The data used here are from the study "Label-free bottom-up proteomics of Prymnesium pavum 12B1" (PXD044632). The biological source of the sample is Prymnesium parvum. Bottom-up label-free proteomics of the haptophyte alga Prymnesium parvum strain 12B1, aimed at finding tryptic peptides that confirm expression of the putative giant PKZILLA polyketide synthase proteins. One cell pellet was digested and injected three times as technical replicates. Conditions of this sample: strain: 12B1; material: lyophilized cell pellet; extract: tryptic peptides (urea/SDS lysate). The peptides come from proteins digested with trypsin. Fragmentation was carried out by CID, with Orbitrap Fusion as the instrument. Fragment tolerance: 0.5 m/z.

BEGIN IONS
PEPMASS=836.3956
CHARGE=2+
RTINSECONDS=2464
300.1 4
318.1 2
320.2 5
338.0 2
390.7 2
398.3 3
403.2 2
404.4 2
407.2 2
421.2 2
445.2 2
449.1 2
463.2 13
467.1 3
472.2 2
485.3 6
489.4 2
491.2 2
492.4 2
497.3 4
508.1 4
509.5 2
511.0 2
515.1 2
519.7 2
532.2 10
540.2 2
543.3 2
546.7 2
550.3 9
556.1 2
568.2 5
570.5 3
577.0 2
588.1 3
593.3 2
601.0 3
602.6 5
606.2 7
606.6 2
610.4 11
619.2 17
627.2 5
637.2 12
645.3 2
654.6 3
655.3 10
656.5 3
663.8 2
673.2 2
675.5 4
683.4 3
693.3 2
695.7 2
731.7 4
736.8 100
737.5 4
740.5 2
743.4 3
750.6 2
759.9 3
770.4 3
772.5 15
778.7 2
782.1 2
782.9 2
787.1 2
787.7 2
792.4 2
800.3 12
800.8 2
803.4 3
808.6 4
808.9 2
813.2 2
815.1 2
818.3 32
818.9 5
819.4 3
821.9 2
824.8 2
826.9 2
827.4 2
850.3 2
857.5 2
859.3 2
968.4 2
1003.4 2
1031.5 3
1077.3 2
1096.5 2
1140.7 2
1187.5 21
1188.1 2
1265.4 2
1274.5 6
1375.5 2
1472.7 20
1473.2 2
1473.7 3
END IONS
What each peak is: y4+ 404.4; y7+ +AAE 675.5; y9+ +GA 803.4; y11+ +AE 1003.4; y13+ +PS 1187.5; y14+ +S 1274.5; y15+ +T 1375.5; y16+ +P 1472.7; y16++ 736.8; y17++ +Q 800.8; b4+ 398.3; b5+ +S 485.3; b8+ +PSA 740.5; y3-NH3+ 300.1; b5-H2O+ 467.1
Ranked matches:
- AQPTSPSAEGAAAESAAR, probability 0.99
Cleavages seen: 10 of 17; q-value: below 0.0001; Protein's organism: Prymnesium parvum; Measured neutral mass: 1670.777 Da; Order taken from the database: P6-S7, G10-A11, A12-E14, S15-R18